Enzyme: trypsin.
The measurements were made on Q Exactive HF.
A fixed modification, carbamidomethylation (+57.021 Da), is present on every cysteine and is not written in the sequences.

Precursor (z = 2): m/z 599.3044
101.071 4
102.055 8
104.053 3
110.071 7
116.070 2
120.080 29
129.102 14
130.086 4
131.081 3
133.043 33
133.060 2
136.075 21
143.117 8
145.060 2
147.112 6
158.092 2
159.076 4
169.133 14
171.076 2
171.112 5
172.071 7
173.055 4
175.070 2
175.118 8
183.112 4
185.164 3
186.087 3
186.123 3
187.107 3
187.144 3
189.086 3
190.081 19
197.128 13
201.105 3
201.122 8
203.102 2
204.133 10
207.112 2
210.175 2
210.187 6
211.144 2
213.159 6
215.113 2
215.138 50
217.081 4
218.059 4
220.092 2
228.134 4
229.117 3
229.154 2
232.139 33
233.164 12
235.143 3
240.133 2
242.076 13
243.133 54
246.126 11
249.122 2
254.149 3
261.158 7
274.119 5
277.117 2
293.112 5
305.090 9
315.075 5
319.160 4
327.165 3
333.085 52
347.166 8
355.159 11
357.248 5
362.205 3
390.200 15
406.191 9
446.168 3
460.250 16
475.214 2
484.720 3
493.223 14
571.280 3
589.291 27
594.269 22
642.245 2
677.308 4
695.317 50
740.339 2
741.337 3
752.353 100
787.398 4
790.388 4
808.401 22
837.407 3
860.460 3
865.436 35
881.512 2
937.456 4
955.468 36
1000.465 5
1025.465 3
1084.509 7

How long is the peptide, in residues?
Its length is 11 residues.

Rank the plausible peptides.
LEFLTTSSDGK, firm

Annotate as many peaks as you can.
243.133 -> b2, 215.138 -> a2, 695.317 -> y7, 955.468 -> y9, 120.080 -> Imm-F, 808.401 -> y8, 594.269 -> y6, 390.200 -> b3, 493.223 -> y5, 129.102 -> y1-H2O, 204.133 -> y2, 406.191 -> y4, 102.055 -> Imm-E, 1084.509 -> y10, 147.112 -> y1, 937.456 -> y9-H2O, 790.388 -> y8-H2O, 319.160 -> y3, 677.308 -> y7-H2O, 130.086 -> y1-NH3, 187.107 -> y2-NH3, 186.123 -> y2-H2O, 362.205 -> a3, 475.214 -> y5-H2O
Probable co-eluting peptide: DGCIYELDGR/2 at m/z 599.26, with 173.055 -> b2, 175.118 -> y1, 232.139 -> y2, 333.085 -> b3, 347.166 -> y3, 446.168 -> b4, 460.250 -> y4, 589.291 -> y5, 752.353 -> y6, 865.436 -> y7, 1025.465 -> y8